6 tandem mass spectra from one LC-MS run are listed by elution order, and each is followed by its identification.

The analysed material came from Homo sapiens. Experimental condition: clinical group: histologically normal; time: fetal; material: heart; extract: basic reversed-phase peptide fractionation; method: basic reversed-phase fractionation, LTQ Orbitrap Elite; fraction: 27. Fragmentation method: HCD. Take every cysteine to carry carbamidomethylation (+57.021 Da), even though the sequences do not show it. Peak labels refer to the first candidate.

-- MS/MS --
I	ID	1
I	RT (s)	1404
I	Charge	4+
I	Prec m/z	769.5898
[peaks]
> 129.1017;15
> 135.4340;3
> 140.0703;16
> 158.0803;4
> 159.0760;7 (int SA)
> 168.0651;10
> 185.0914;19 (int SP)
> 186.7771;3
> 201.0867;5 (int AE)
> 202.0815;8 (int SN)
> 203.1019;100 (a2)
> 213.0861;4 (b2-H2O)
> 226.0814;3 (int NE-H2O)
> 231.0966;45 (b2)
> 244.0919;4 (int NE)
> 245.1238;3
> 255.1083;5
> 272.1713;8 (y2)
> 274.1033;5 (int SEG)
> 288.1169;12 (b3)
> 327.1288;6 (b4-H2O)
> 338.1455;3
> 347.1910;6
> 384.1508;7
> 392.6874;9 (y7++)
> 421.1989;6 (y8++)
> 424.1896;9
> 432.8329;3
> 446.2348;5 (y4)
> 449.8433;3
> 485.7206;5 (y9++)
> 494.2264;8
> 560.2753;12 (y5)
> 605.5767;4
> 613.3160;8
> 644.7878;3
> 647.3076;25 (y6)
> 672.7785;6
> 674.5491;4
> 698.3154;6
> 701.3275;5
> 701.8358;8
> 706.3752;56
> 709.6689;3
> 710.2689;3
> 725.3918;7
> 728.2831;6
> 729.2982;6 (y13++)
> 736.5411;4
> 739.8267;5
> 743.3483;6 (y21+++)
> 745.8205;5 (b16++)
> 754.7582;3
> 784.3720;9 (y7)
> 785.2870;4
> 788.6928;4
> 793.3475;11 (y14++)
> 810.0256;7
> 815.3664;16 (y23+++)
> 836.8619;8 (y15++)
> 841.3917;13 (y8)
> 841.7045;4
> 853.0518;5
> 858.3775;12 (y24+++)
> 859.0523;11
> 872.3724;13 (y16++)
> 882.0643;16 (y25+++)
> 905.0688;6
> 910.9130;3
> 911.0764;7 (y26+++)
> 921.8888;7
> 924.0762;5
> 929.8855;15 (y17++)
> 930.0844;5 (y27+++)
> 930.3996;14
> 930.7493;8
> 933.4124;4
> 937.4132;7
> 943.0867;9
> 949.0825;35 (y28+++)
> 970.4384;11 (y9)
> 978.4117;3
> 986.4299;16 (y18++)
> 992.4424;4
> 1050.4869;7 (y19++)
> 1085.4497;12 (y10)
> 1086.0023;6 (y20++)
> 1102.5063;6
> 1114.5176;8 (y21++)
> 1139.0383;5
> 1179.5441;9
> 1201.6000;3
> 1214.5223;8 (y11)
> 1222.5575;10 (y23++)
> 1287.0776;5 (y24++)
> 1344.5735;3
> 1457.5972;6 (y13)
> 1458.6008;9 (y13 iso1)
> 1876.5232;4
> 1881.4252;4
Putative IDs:
1. TEGGSAESEGAKIDASKNEEDEGHSNSSPR (99%)
Precursor mass error: +0.1 ppm

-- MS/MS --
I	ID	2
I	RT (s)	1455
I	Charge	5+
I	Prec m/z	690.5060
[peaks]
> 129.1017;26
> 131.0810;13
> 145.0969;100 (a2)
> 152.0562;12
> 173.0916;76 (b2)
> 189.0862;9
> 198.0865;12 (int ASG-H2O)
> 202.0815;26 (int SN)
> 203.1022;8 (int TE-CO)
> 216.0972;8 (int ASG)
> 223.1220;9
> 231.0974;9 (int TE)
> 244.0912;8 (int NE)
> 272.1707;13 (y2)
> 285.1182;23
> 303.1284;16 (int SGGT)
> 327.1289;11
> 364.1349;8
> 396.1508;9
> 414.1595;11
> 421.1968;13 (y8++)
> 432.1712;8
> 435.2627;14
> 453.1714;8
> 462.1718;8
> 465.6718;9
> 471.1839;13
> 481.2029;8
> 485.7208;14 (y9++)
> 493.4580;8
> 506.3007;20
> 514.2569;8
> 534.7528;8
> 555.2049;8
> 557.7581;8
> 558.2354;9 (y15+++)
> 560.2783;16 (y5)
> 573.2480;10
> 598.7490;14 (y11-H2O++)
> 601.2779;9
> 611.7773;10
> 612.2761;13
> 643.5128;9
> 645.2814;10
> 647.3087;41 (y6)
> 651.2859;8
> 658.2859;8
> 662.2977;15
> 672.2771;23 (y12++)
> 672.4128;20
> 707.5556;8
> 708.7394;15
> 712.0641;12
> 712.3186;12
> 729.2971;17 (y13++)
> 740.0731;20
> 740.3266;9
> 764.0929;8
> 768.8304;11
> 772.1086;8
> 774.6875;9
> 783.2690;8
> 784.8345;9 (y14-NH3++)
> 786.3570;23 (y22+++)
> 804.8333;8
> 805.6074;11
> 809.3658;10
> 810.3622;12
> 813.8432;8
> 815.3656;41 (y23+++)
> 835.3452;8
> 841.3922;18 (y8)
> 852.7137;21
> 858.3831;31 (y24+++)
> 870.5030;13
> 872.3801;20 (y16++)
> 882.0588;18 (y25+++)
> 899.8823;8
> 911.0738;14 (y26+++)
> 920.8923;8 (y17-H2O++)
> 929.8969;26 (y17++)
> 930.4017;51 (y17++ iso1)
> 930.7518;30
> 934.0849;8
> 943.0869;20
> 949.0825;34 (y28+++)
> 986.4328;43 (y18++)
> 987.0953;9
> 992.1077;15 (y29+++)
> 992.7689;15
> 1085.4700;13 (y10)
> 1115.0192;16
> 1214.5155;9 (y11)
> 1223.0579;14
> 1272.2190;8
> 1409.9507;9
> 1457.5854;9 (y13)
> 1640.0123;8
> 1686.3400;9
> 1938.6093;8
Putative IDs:
1. TASGGTEGGSAESEGAKIDASKNEEDEGHSNSSPR (99%)
Precursor mass error: +1.2 ppm

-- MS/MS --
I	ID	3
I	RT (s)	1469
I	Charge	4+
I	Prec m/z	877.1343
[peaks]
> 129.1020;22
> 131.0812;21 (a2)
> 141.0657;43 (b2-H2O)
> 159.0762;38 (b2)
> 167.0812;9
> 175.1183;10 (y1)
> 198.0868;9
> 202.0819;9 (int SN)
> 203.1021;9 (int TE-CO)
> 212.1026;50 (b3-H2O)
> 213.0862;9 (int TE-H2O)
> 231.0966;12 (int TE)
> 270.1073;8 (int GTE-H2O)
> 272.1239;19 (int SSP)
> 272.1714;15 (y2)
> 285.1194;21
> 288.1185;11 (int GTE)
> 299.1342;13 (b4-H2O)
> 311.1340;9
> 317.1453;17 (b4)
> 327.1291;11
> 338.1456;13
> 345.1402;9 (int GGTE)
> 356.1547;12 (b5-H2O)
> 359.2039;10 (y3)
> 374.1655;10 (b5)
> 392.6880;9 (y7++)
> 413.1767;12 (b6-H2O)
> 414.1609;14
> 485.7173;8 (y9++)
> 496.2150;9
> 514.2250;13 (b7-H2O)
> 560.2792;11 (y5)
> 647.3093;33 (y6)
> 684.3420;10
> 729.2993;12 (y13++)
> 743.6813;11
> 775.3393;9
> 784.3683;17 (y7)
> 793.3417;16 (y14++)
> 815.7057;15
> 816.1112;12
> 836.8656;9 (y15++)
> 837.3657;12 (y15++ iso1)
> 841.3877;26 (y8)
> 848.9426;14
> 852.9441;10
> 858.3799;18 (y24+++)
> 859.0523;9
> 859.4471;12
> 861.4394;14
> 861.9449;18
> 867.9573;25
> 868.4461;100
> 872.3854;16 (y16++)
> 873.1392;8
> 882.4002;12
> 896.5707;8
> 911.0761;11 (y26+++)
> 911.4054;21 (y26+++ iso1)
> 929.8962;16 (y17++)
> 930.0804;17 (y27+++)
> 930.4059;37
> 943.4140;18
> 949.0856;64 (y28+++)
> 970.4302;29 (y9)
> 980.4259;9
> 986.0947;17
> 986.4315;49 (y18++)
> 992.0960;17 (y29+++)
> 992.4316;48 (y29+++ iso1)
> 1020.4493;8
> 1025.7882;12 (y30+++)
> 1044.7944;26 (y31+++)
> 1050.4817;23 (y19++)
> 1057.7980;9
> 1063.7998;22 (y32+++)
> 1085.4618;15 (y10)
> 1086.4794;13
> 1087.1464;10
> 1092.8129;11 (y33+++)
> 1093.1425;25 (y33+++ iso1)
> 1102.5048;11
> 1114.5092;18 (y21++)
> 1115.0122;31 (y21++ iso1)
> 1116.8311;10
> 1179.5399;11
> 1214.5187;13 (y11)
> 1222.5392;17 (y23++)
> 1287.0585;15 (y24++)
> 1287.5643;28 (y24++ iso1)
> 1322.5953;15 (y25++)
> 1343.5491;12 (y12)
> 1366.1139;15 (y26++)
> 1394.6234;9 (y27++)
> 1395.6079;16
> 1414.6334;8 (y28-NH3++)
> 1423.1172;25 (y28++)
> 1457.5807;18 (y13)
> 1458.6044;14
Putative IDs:
1. GTASGGTEGGSAESEGAKIDASKNEEDEGHSNSSPR (99%)
Precursor mass error: -0.8 ppm

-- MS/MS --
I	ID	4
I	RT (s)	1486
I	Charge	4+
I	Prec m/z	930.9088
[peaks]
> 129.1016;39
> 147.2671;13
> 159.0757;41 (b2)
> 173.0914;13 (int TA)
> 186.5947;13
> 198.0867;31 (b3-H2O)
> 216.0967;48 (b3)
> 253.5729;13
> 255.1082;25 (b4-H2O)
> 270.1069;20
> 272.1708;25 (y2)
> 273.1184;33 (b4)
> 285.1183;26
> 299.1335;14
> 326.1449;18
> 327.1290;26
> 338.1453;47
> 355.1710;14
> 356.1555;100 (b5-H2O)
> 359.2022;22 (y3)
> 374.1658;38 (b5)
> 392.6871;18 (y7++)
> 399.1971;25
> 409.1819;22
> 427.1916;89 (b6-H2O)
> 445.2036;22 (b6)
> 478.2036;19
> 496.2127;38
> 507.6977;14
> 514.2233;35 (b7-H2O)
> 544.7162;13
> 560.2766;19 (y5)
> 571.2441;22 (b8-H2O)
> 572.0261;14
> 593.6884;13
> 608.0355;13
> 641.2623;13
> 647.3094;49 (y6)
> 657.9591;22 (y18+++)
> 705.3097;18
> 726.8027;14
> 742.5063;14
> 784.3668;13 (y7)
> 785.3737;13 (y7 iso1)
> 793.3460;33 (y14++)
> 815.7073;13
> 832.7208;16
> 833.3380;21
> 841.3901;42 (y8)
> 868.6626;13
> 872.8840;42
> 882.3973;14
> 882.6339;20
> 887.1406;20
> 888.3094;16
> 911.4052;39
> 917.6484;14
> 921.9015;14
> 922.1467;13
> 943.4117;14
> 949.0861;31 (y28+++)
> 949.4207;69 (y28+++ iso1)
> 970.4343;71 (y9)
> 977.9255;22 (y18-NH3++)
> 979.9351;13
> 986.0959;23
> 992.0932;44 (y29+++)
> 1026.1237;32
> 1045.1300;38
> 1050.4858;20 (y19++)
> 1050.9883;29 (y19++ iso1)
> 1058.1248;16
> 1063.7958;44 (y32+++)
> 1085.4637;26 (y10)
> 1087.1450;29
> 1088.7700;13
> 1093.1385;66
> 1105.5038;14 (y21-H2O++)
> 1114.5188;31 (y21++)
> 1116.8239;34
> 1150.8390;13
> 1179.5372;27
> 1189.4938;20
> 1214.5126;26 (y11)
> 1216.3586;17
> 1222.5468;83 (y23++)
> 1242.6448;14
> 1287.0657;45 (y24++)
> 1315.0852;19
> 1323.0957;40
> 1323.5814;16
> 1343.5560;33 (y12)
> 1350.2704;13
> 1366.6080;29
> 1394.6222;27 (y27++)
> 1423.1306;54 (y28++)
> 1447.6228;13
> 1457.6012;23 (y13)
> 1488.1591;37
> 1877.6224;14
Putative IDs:
1. TGGGTASGGTEGGSAESEGAKIDASKNEEDEGHSNSSPR (99%)
Precursor mass error: +1.2 ppm

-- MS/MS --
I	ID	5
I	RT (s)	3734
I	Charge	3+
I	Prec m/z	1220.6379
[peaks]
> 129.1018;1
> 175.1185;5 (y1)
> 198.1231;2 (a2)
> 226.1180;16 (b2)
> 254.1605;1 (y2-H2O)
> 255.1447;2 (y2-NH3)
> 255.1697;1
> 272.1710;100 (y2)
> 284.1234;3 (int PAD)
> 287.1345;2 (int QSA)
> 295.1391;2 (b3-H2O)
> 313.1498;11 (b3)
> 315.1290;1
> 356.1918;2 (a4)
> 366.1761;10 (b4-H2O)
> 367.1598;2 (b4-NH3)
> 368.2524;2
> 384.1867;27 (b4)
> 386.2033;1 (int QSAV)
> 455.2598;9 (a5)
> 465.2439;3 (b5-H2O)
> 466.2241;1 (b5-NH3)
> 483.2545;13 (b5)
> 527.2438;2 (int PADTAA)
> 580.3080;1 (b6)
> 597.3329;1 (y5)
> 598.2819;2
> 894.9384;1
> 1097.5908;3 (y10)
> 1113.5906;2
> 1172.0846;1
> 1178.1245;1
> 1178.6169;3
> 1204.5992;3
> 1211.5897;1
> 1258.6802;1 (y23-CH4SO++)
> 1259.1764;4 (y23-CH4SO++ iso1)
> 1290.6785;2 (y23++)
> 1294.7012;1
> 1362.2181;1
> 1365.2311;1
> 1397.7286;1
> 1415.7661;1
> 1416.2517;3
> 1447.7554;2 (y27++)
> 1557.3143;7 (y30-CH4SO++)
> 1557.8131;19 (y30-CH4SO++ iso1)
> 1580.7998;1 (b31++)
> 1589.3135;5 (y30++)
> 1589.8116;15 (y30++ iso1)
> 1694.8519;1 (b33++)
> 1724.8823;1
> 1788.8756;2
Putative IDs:
1. PQSAVPADTAAAPEVGPVLRPLYM[Oxidation]DVQATTPLDPR (90%)
Precursor mass error: +6.9 ppm

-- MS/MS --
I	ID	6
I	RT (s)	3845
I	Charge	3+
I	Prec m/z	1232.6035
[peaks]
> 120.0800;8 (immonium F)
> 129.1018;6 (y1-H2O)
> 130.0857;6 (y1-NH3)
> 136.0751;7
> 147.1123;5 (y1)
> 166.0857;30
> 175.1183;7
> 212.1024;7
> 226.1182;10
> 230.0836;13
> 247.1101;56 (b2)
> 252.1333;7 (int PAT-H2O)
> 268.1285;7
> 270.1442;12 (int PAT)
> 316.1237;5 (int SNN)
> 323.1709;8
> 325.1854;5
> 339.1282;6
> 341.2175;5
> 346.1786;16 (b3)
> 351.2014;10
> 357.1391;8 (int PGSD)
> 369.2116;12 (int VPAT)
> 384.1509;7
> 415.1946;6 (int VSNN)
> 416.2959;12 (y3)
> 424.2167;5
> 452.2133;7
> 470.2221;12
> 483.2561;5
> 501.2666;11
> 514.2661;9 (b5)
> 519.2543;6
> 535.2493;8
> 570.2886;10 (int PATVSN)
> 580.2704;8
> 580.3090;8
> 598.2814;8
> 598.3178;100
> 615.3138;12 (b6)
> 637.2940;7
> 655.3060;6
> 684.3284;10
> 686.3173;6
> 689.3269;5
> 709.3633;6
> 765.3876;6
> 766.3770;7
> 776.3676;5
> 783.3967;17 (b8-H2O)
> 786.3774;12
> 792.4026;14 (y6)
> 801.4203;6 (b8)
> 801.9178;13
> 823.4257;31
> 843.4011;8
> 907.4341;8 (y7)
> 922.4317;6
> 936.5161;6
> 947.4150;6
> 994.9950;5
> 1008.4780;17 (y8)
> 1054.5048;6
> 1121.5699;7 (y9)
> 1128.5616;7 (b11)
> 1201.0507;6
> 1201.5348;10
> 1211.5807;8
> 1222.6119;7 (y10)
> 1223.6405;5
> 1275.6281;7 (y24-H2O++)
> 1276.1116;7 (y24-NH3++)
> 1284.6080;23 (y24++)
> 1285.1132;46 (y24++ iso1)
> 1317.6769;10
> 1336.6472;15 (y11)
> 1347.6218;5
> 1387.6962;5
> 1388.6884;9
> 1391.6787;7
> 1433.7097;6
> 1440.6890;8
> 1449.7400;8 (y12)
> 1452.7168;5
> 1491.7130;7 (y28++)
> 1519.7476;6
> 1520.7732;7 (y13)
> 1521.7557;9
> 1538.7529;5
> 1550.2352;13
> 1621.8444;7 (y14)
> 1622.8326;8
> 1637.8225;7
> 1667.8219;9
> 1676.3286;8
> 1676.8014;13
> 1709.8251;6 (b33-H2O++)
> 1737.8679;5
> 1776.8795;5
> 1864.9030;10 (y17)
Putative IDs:
1. VM[Oxidation]VPATVSNNVPGSDFSIGADTALNTITDTCDRIK (99%)
Precursor mass error: +1.8 ppm